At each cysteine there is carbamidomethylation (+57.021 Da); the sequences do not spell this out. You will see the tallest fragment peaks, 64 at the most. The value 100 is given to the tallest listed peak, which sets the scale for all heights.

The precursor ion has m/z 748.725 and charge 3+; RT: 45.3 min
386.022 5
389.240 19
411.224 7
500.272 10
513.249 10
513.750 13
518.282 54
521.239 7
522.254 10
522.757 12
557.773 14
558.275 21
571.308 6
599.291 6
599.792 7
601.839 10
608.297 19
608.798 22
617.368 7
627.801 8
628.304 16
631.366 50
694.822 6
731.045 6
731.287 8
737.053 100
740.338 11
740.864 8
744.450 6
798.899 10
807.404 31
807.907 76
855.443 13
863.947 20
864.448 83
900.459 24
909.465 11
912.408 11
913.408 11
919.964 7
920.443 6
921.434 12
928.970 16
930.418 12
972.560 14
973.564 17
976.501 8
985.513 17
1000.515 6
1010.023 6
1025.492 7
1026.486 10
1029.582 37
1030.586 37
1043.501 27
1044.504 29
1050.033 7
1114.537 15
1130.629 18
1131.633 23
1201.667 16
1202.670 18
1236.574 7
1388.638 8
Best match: QVTVNN[+0.9840]GDTIATGDLLIEIEK
Estimated probability: 75%
Other contenders: QVTVN[+0.9840]NGDTIATGDLLIEIEK [10%]
The fragments leave the site open.
Neutral mass: 2243.153 Da
Annotated peaks for the first candidate: 389.240 y3 | 411.224 b4-NH3 | 500.272 y4-H2O | 518.282 y4 | 631.366 y5 | 744.450 y6 | 912.408 b9-H2O | 913.408 b9-H2O M+1 | 930.418 b9 | 972.560 y8 | 973.564 y8 M+1 | 1000.515 y19-NH3++ | 1025.492 b10-H2O | 1029.582 y9 | 1030.586 y9 M+1 | 1043.501 b10 | 1044.504 b10 M+1 | 1050.033 y20-NH3++ | 1114.537 b11 | 1130.629 y10 | 1131.633 y10 M+1 | 1201.667 y11 | 1202.670 y11 M+1

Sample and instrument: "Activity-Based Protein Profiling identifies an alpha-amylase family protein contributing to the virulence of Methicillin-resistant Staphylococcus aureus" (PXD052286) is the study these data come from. The origin of the sample is Staphylococcus aureus. Live cells labelled with biotinylated probes (2 µM) or DMSO, lysed in RIPA, streptavidin enrichment, on-bead trypsin digestion, C18 cleanup; nanoLC C18 60 min gradient, Orbitrap Exploris 480 DDA Top20; Proteome Discoverer 2.5. Sample details: strain: USA300 JE2; material: cells; medium: tryptic soy agar with 100 mM MgCl2; time: 24 h growth; extract: streptavidin enrichment of probe-labelled proteins. Protein digestion was performed with trypsin. Ion dissociation was performed by CID.